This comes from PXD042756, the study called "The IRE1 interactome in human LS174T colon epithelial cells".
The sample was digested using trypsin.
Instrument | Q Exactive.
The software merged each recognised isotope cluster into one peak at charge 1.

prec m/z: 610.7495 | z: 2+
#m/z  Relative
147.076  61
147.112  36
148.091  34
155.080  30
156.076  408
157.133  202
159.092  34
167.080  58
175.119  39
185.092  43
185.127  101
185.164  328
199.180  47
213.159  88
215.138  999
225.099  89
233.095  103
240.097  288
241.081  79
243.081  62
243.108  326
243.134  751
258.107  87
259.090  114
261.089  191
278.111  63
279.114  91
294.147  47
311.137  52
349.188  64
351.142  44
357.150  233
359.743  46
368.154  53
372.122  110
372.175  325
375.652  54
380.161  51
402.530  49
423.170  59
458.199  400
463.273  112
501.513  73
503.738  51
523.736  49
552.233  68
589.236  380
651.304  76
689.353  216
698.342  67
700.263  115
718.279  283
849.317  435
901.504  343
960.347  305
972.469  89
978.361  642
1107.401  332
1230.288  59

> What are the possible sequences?
IEEMEMTNSH
Probability: 99%
Other contenders: none found

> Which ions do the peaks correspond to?
y1+	156.076
y2+	243.108
y3+	357.150
y4+	458.199
y5+	589.236
y6+	718.279
y7+	849.317
y8+	978.361
y9+	1107.401
b2+	243.134
b3+	372.175
y2-H2O+	225.099
y6-H2O+	700.263
y8-H2O+	960.347
a2+	215.138
internal MT	233.095
internal EE-H2O	241.081
internal EE	259.090
internal EM	261.089

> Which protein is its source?
Leucine-rich repeat flightless-interacting protein 2 (LRRFIP2, Q9Y608), residues 693 to 702.

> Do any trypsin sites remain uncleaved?
It has none.